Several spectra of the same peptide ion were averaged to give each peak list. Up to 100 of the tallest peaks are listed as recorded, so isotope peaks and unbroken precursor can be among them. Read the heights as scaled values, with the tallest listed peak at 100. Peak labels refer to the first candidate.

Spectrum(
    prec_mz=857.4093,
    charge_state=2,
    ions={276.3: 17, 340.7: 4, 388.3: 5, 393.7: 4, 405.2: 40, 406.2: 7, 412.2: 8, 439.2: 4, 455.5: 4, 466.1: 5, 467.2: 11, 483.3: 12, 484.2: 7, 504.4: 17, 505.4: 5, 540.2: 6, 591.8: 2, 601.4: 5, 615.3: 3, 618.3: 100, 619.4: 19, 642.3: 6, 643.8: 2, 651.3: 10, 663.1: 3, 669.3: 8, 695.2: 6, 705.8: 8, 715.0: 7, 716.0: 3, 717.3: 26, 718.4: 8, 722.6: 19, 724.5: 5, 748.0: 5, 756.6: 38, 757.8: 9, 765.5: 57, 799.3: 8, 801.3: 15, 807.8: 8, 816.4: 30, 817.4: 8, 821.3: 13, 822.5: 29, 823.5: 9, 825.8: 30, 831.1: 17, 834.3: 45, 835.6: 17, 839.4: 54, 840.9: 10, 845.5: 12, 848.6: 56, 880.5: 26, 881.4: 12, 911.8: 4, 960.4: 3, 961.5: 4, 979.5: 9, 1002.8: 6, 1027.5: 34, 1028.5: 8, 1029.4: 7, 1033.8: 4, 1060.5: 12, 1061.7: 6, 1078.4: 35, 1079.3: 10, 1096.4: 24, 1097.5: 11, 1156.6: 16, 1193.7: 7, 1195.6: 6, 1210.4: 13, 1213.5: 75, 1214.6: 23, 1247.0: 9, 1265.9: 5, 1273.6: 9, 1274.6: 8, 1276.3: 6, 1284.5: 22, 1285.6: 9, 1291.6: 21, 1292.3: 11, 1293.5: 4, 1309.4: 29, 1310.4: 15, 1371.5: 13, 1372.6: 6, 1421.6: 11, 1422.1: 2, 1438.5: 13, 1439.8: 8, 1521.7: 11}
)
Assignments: 405.2 y3 +ETR; 618.3 y5 +NV; 717.3 y6 +V; 880.5 y7 +Y; 1027.5 y8 +M[Oxidation]; 1156.6 y9 +E; 1213.5 y10 +G; 1284.5 y11 +A; 1371.5 y12 +S; 715.0 y13^2 +G; 765.5 y14^2 +T; 801.3 y15^2 +A; 834.3 b9; 1096.4 b11 +YV; 1210.4 b12 +N; 1438.5 b14 +VE; 1195.6 y10-18; 412.2 b5-18; 483.3 b6-18; 540.2 b7-18; 669.3 b8-18; 816.4 b9-18; 1078.4 b11-18; 1291.6 b13-18; 1421.6 b14-17; 1521.7 b15-18; 848.6 prec-18^2; 406.2 y3 M+1; 619.4 y5 M+1; 718.4 y6 M+1; 817.4 b9-18 M+1; 881.4 y7 M+1; 1028.5 y8 M+1; 1079.3 b11-18 M+1; 1097.5 b11 M+1; 1214.6 y10 M+1; 1285.6 y11 M+1; 1372.6 y12 M+1
Candidate: IATGSAGEM[Oxidation]YVNVETR (0.99)
Modified residues: oxidation on M9; Chemical formula: C71H116N20O27S; Theoretical neutral mass: 1712.8039 Da; Intensity explained: 59%; Protein match: FAS1 domain-containing protein fsc1 (fsc1, O94439); Position in protein: 380-395; Order taken from the database: T15-R16

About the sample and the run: The biological source of the sample is Schizosaccharomyces pombe. The method of fragmentation was CID. Fragment m/z values are accurate only to about 0.5.